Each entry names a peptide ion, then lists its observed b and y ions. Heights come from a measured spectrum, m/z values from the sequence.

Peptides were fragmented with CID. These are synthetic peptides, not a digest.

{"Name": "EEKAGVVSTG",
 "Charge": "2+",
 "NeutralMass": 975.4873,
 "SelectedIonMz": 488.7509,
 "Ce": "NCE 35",
 "mass_to_charge": [177.087, 264.119, 357.195, 359.708, 363.187, 400.711, 424.230, 451.235, 462.256, 515.246, 519.277, 590.314, 614.314, 713.383, 718.409, 800.415],
 "intensity": [8, 38, 2, 2, 34, 3, 9, 5, 100, 1, 2, 3, 5, 7, 4, 1],
 "ion": ["y2", "y3", "b7(2+)", "y8(2+)", "y4", "b8(2+)", "y9(2+)", "b9(2+)", "y5", "b5", "y6", "y7", "b6", "b7", "y8", "b8"]}

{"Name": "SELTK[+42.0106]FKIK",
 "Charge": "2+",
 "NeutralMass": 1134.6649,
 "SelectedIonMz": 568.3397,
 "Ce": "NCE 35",
 "mass_to_charge": [217.082, 260.197, 330.166, 353.237, 388.292, 403.760, 431.214, 438.745, 460.302, 524.824, 535.360, 601.319, 705.466, 748.388, 806.513, 876.483, 919.598, 989.567],
 "intensity": [27, 12, 8, 2, 8, 6, 5, 2, 100, 9, 33, 5, 32, 8, 72, 9, 45, 39],
 "ion": ["b2", "y2", "b3", "y5(2+)", "y3", "y6(2+)", "b4", "b7(2+)", "y7(2+)", "y8(2+)", "y4", "b5", "y5", "b6", "y6", "b7", "y7", "b8"]}

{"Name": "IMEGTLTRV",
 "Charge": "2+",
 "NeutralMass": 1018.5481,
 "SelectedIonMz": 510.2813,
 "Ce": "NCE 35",
 "mass_to_charge": [245.132, 274.187, 374.174, 375.235, 388.219, 431.196, 451.742, 453.739, 488.319, 532.244, 589.367, 645.328, 646.388, 746.375, 775.431, 902.476, 906.471],
 "intensity": [33, 5, 14, 17, 4, 3, 83, 9, 20, 4, 6, 6, 36, 2, 100, 3, 7],
 "ion": ["b2", "y2", "b3", "y3", "y7(2+)", "b4", "b8(2+)", "y8(2+)", "y4", "b5", "y5", "b6", "y6", "b7", "y7", "b8", "y8"]}

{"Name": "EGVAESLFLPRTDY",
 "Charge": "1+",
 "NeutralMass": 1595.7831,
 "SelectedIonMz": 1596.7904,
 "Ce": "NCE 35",
 "mass_to_charge": [651.310, 686.336, 764.394, 833.404, 911.462, 946.488, 1024.546, 1111.578, 1199.642, 1240.621, 1300.690, 1311.658, 1410.726, 1415.717, 1467.748],
 "intensity": [4, 1, 2, 1, 3, 1, 2, 30, 4, 2, 5, 2, 4, 100, 30],
 "ion": ["y5", "b7", "y6", "b8", "y7", "b9", "y8", "y9", "b11", "y10", "b12", "y11", "y12", "b13", "y13"]}

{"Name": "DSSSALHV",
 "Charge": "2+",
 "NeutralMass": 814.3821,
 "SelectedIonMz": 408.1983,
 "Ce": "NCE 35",
 "mass_to_charge": [118.086, 203.066, 255.145, 290.098, 307.169, 349.659, 350.685, 368.229, 377.130, 439.266, 448.167, 526.298, 561.251, 613.330, 698.310],
 "intensity": [1, 40, 14, 6, 9, 5, 5, 28, 7, 26, 9, 45, 6, 100, 11],
 "ion": ["y1", "b2", "y2", "b3", "y6(2+)", "b7(2+)", "y7(2+)", "y3", "b4", "y4", "b5", "y5", "b6", "y6", "b7"]}

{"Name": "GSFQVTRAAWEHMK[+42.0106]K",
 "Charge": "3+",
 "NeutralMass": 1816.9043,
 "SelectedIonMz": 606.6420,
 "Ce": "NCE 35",
 "mass_to_charge": [292.129, 293.163, 317.218, 357.684, 388.706, 420.188, 424.225, 448.259, 450.723, 459.743, 486.242, 519.256, 521.761, 552.783, 585.318, 599.811, 617.304, 620.304, 650.335, 685.834, 699.869, 714.360, 751.354, 763.898, 776.405, 836.407, 837.433, 847.442, 880.949, 900.440, 918.479, 971.477, 1042.514, 1104.558, 1233.601],
 "intensity": [3, 9, 10, 5, 4, 6, 5, 16, 21, 7, 9, 7, 9, 17, 70, 31, 6, 5, 46, 16, 100, 24, 19, 60, 6, 44, 38, 7, 1, 36, 21, 20, 4, 7, 7],
 "ion": ["b3", "y4(2+)", "y2", "y5(2+)", "b7(2+)", "b4", "b8(2+)", "y3", "y6(2+)", "b9(2+)", "y7(2+)", "b5", "y8(2+)", "b10(2+)", "y4", "y9(2+)", "b11(2+)", "b6", "y10(2+)", "b12(2+)", "y11(2+)", "y5", "b13(2+)", "y12(2+)", "b7", "b14(2+)", "y13(2+)", "b8", "y14(2+)", "y6", "b9", "y7", "y8", "b10", "b11"]}

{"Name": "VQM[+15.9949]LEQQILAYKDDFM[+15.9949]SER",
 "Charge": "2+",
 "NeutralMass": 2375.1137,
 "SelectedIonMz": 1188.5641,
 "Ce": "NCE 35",
 "mass_to_charge": [685.297, 800.324, 873.413, 915.351, 986.498, 1043.446, 1075.001, 1099.582, 1170.619, 1206.510, 1277.547, 1333.682, 1390.631, 1503.715, 1576.804, 1691.831, 1759.832],
 "intensity": [50, 38, 12, 38, 25, 100, 25, 25, 75, 62, 88, 25, 75, 25, 25, 38, 12],
 "ion": ["y5", "y6", "b7", "y7", "b8", "y8", "y17(2+)", "b9", "b10", "y9", "y10", "b11", "y11", "y12", "b13", "b14", "y14"]}

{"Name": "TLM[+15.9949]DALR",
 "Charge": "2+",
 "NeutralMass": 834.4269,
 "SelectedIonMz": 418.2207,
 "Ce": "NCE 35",
 "mass_to_charge": [175.119, 215.139, 288.203, 311.155, 359.240, 362.174, 367.697, 474.267, 477.201, 548.238, 621.302, 661.323],
 "intensity": [8, 24, 4, 12, 3, 10, 9, 36, 1, 1, 100, 4],
 "ion": ["y1", "b2", "y2", "y5(2+)", "y3", "b3", "y6(2+)", "y4", "b4", "b5", "y5", "b6"]}

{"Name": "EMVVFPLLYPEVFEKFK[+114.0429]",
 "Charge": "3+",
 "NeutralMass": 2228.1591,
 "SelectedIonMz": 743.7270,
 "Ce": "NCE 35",
 "mass_to_charge": [261.156, 360.159, 459.227, 536.319, 569.301, 606.296, 650.832, 665.362, 703.348, 707.374, 763.916, 812.430, 816.432, 885.977, 911.499, 929.516, 935.511, 985.013, 1050.566, 1092.580, 1137.594, 1300.657],
 "intensity": [3, 4, 2, 1, 10, 3, 10, 3, 2, 5, 2, 100, 1, 81, 4, 3, 30, 32, 1, 1, 8, 2],
 "ion": ["y1", "b3", "b4", "y3", "y8(2+)", "b5", "y9(2+)", "y4", "b6", "y10(2+)", "y11(2+)", "y5", "b7", "y13(2+)", "y6", "b8", "y14(2+)", "b16(2+)", "y16(2+)", "b9", "y8", "y9"]}

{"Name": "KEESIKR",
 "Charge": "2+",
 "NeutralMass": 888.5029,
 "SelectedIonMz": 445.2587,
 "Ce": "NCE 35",
 "mass_to_charge": [175.119, 252.169, 258.145, 303.214, 316.690, 358.203, 381.211, 387.187, 416.298, 474.219, 503.330, 587.304, 632.373, 715.398, 761.415],
 "intensity": [37, 1, 6, 6, 2, 1, 15, 11, 7, 2, 23, 12, 68, 24, 100],
 "ion": ["y1", "y4(2+)", "b2", "y2", "y5(2+)", "b6(2+)", "y6(2+)", "b3", "y3", "b4", "y4", "b5", "y5", "b6", "y6"]}

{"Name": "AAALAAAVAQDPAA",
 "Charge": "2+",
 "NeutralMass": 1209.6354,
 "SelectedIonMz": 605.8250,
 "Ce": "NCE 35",
 "mass_to_charge": [258.145, 327.203, 373.172, 398.240, 469.277, 501.230, 540.314, 572.267, 639.382, 671.336, 710.420, 742.373, 813.410, 838.478, 884.447, 953.505, 1050.558],
 "intensity": [7, 6, 16, 5, 12, 11, 26, 97, 100, 18, 14, 7, 4, 11, 2, 8, 2],
 "ion": ["y3", "b4", "y4", "b5", "b6", "y5", "b7", "y6", "b8", "y7", "b9", "y8", "y9", "b10", "y10", "b11", "b12"]}

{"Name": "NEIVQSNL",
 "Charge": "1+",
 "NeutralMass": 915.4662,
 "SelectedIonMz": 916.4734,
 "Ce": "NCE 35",
 "mass_to_charge": [333.177, 357.177, 456.245, 461.235, 560.304, 584.304, 671.336, 673.388, 785.379, 802.430],
 "intensity": [9, 80, 52, 100, 74, 68, 91, 35, 72, 3],
 "ion": ["y3", "b3", "b4", "y4", "y5", "b5", "b6", "y6", "b7", "y7"]}